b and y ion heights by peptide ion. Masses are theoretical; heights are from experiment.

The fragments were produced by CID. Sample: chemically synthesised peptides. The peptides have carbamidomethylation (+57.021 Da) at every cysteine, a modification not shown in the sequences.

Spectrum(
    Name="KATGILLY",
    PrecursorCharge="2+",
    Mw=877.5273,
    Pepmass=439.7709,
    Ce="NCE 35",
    mass=np.array([697.461, 679.403, 584.377, 578.355, 471.293, 408.249, 349.234, 301.187, 295.165, 182.081]),
    rel=np.array([999, 20, 240, 10, 310, 240, 140, 10, 150, 470]),
    assignment=["b7", "y6", "b6", "y5", "b5", "y3", "b7 2+", "b3", "y2", "y1"]
)

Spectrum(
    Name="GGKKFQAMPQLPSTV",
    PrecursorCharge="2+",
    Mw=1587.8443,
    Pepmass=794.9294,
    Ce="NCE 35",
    mass=np.array([1346.714, 1218.619, 1186.640, 1073.556, 1071.550, 945.497, 943.492, 872.455, 848.445, 766.419, 741.414, 737.908, 736.390, 717.404, 685.866, 673.860, 646.367, 644.361, 642.350, 593.824, 518.309, 516.303, 403.219, 371.240, 243.145]),
    rel=np.array([30, 30, 749, 120, 30, 20, 40, 150, 999, 20, 909, 30, 260, 150, 70, 10, 90, 20, 70, 30, 40, 90, 320, 10, 10]),
    assignment=["y12", "y11", "b11", "b10", "y10", "b9", "y9", "y8", "b8", "y14 2+", "y7", "y13 2+", "b14 2+", "b7", "b13 2+", "y12 2+", "b6", "y6", "b12 2+", "b11 2+", "b5", "y5", "y4", "b4", "b3"]
)

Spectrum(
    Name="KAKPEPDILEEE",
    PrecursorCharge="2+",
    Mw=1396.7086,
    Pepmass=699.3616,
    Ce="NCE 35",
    mass=np.array([1269.621, 1250.663, 1198.584, 1121.620, 1070.489, 992.578, 973.436, 879.493, 844.393, 766.409, 651.382, 635.314, 632.314, 625.835, 599.796, 561.314, 554.330, 519.230, 496.792, 440.250, 406.146, 328.234, 326.195, 277.103, 200.139]),
    rel=np.array([90, 50, 80, 599, 360, 589, 10, 539, 310, 260, 30, 70, 130, 999, 20, 280, 330, 130, 80, 40, 40, 120, 50, 80, 10]),
    assignment=["y11", "b11", "y10", "b10", "y9", "b9", "y8", "b8", "y7", "b7", "b6", "y11 2+", "y5", "b11 2+", "y10 2+", "b10 2+", "b5", "y4", "b9 2+", "b8 2+", "y3", "b3", "b6 2+", "y2", "b2"]
)

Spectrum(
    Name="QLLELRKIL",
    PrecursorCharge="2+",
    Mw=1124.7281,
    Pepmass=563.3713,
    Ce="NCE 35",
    mass=np.array([994.641, 884.593, 881.557, 771.509, 753.462, 642.466, 529.382, 499.342, 497.824, 484.277, 442.800, 441.282, 377.235, 245.186, 242.150]),
    rel=np.array([91, 182, 91, 91, 91, 91, 91, 136, 999, 227, 91, 91, 91, 45, 45]),
    assignment=["b8", "y7", "b7", "y6", "b6", "y5", "y4", "y8 2+", "b8 2+", "b4", "y7 2+", "b7 2+", "b6 2+", "y2", "b2"]
)

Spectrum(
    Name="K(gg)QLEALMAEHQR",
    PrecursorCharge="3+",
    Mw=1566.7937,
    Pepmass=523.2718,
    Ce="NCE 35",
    mass=np.array([1128.572, 1084.520, 999.529, 955.478, 928.492, 884.441, 797.452, 771.357, 697.348, 684.367, 663.335, 640.316, 633.319, 613.330, 599.306, 569.279, 564.790, 542.764, 500.268, 484.288, 478.243, 464.750, 442.724, 440.236, 399.229, 386.182, 371.204, 342.687, 320.662, 303.178, 285.143, 242.648, 220.622, 186.106, 175.119]),
    rel=np.array([50, 10, 50, 30, 100, 40, 519, 390, 90, 410, 200, 929, 180, 110, 999, 500, 30, 140, 100, 170, 260, 120, 170, 509, 120, 350, 160, 20, 240, 300, 60, 20, 150, 30, 70]),
    assignment=["b9", "y9", "b8", "y8", "b7", "y7", "b6", "y6", "b11 2+", "b5", "y11 2+", "y5", "b10 2+", "b4", "y10 2+", "y4", "b9 2+", "y9 2+", "b8 2+", "b3", "y8 2+", "b7 2+", "y7 2+", "y3", "b6 2+", "y6 2+", "b2", "b5 2+", "y5 2+", "y2", "y4 2+", "b3 2+", "y3 2+", "b2 2+", "y1"]
)

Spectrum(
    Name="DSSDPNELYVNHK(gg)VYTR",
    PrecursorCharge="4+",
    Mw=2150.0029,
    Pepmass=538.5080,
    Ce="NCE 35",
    mass=np.array([873.950, 858.348, 768.402, 745.263, 703.881, 686.294, 679.333, 650.322, 647.339, 621.311, 616.221, 582.969, 571.601, 565.807, 550.618, 516.273, 512.604, 502.178, 469.589, 439.230, 431.895, 405.125, 377.540, 203.066, 175.119]),
    rel=np.array([60, 10, 30, 50, 50, 20, 30, 999, 210, 430, 10, 959, 10, 130, 10, 40, 10, 20, 50, 20, 60, 30, 10, 70, 40]),
    assignment=["y13 2+", "b8", "y11 2+", "b7", "y10 2+", "b12 2+", "y16 3+", "y15 3+", "y9 2+", "y14 3+", "b6", "y13 3+", "b14 3+", "y8 2+", "y12 3+", "y7 2+", "y11 3+", "b5", "y10 3+", "y3", "y9 3+", "b4", "y8 3+", "b2", "y1"]
)

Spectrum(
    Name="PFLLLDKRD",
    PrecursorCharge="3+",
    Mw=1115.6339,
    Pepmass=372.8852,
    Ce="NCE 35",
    mass=np.array([759.436, 699.408, 646.352, 584.381, 533.268, 510.298, 471.297, 436.764, 418.241, 380.222, 358.213, 323.680, 290.146, 267.138, 245.128, 209.624, 134.045]),
    rel=np.array([20, 40, 70, 20, 120, 999, 130, 599, 140, 60, 110, 70, 40, 40, 80, 110, 10]),
    assignment=["y6", "b6", "y5", "b5", "y4", "y8 2+", "b4", "y7 2+", "y3", "y6 2+", "b3", "y5 2+", "y2", "y4 2+", "b2", "y3 2+", "y1"]
)

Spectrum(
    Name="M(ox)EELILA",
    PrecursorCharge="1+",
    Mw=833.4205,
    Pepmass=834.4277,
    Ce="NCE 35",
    mass=np.array([745.380, 687.392, 632.296, 558.350, 519.212, 406.128, 277.085]),
    rel=np.array([999, 40, 839, 20, 330, 100, 50]),
    assignment=["b6", "y6", "b5", "y5", "b4", "b3", "b2"]
)